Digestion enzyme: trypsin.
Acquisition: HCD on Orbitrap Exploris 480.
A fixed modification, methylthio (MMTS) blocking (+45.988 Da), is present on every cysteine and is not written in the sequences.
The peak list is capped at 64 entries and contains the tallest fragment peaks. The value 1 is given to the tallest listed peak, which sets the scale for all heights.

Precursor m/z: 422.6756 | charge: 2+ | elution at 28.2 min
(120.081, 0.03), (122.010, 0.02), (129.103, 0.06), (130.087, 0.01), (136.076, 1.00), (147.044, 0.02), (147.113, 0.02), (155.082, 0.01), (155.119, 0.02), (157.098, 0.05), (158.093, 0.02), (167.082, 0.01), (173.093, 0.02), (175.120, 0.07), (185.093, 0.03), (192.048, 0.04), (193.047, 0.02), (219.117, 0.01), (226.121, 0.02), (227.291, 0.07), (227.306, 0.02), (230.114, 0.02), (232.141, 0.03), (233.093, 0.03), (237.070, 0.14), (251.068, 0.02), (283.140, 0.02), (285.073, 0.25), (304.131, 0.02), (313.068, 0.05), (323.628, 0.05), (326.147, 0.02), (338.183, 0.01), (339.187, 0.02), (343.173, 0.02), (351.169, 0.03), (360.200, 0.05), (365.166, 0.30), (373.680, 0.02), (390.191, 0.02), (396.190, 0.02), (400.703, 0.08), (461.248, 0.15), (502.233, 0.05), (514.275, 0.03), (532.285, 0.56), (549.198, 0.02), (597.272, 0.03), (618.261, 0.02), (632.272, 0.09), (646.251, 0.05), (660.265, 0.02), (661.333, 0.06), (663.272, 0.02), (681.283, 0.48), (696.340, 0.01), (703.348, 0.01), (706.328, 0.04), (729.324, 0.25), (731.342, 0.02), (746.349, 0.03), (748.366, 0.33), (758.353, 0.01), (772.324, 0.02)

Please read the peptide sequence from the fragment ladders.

From precursor m/z 422.6756 and charge 2+, the neutral mass comes to 843.337 Da.

Stepping through the y ions from the C-terminus, beginning from water plus a proton (19.018):
y1 175.120: +156.102 = R
y2 232.141: +57.021 = G
y3 360.200: +128.059 = Q
y4 461.248: +101.048 = T
y5 532.285: +71.037 = A
y6 681.283: +148.998 = C(+45.99)
Interval from the last y ion to the full peptide (MH+): 163.06 = Y

YCATQGR matches; calculated mass 843.337 Da.

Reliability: firm, 99%
Explained peaks:
136.08  immonium Y
155.08  int. AT-H2O
158.09  y1-NH3
173.09  int. AT
175.12  y1
230.11  int. TQ
232.14  y2
285.07  a2
313.07  b2
343.17  y3-NH3
360.20  y3
461.25  y4
514.28  y5-H2O
532.29  y5
663.27  y6-H2O
681.28  y6